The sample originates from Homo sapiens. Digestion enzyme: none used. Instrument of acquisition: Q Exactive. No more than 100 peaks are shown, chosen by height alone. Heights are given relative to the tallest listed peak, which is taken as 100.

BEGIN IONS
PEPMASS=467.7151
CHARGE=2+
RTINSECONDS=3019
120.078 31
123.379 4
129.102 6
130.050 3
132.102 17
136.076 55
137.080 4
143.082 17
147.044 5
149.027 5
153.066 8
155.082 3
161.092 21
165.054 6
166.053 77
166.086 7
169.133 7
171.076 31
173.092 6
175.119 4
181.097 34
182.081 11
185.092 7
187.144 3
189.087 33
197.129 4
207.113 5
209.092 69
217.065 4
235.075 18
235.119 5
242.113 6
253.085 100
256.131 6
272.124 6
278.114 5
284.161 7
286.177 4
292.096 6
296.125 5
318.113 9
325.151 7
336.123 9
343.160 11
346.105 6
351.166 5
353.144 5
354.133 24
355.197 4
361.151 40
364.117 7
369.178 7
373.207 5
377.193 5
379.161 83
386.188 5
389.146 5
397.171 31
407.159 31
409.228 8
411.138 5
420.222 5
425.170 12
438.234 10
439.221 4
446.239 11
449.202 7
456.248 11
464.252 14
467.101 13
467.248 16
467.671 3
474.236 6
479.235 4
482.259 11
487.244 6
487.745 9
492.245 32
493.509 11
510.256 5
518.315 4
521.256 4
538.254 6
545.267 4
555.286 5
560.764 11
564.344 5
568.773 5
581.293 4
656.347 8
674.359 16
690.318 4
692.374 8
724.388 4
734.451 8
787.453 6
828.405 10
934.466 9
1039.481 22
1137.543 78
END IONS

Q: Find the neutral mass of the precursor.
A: Take the m/z, subtract 1.00728, multiply what remains by 2, and you get 933.416 Da.

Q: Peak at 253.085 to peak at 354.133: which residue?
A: The match is threonine (T): gap 101.048, residue mass 101.048.

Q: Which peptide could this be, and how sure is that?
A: {"[Gln->pyro-Glu]-QPSTIATSM[Oxidation]": "confident, 99%"}

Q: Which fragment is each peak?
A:
253.085 y2
379.161 b4-H2O
166.053 y1
209.092 b2
181.097 a2
189.087 y2-CH4SO
492.245 b5-H2O
397.171 b4
407.159 y4-H2O
354.133 y3
235.075 y2-H2O
425.170 y4
482.259 a5
336.123 y3-H2O
369.178 a4
185.092 internal PS
538.254 y5
173.092 internal AT
510.256 b5
296.125 b3
373.207 internal STIA
278.114 b3-H2O
581.293 b6
286.177 internal TIA
155.082 internal AT-H2O

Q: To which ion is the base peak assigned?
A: It is y2 at m/z 253.085: the last 2 residues (SM), charge 1+.

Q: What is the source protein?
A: Eukaryotic translation initiation factor 6 (EIF6, P56537), residues 228 to 236.

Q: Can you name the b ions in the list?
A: b2, b3, b4, b5 and b6.

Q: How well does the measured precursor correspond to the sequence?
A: m/z (calc) = 467.7130; error = +4.6 ppm.